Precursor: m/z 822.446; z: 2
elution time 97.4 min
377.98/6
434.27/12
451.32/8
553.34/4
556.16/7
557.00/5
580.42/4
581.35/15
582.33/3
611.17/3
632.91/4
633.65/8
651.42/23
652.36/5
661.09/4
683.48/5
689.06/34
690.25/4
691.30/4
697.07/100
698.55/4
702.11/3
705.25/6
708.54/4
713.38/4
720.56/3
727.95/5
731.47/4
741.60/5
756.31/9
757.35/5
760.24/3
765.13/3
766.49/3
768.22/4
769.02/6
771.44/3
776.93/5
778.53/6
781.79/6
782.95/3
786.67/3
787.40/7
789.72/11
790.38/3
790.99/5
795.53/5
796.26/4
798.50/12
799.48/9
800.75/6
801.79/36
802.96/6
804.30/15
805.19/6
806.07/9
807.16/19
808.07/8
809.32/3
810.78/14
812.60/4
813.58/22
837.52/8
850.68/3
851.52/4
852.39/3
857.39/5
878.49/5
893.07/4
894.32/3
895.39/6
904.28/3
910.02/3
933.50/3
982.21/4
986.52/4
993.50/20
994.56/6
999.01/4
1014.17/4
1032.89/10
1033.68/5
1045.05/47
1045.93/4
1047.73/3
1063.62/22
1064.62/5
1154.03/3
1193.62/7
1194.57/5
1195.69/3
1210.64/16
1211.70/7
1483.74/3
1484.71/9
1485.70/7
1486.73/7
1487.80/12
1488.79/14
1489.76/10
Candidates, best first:
#1 [+304.2071]-EFPEADAEK[+304.2071]: 0.99
Modifications: a TMTpro tag on the N-terminus and a TMTpro tag on K9; Formula: C61[13C]14H116N12[15N]4O24; Monoisotopic mass: 1642.8699 Da; Share of listed intensity explained: 22%; Cleavages seen: 7 of 8; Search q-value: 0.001; Protein's organism: Homo sapiens; Residues the ladder does not order: P3-E4
Peak labels:
434.27 → b1
451.32 → y1
553.34 → a2
580.42 → y2
581.35 → b2
582.33 → b2 13C
651.42 → y3
652.36 → y3 13C
766.49 → y4
813.58 → parent-H2O(2+)
837.52 → y5
878.49 → b5
993.50 → b6
994.56 → b6 13C
1063.62 → y7
1210.64 → y8
1211.70 → y8 13C

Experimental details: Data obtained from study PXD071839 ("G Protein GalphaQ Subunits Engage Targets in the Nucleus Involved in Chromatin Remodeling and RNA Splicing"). Material from Homo sapiens was analysed. The sample: strain: HEK293A; material: cells; extract: streptavidin pulldown of biotinylated proteins; multiplexed conditions: Galphaq(Q209L)-TurboID, Galphaq(wild type)-TurboID, TurboID-CaaX control. The peptides result from digestion with trypsin. Measured on Orbitrap Fusion (CID). Fragments were measured at unit resolution, so match them within 0.5 m/z.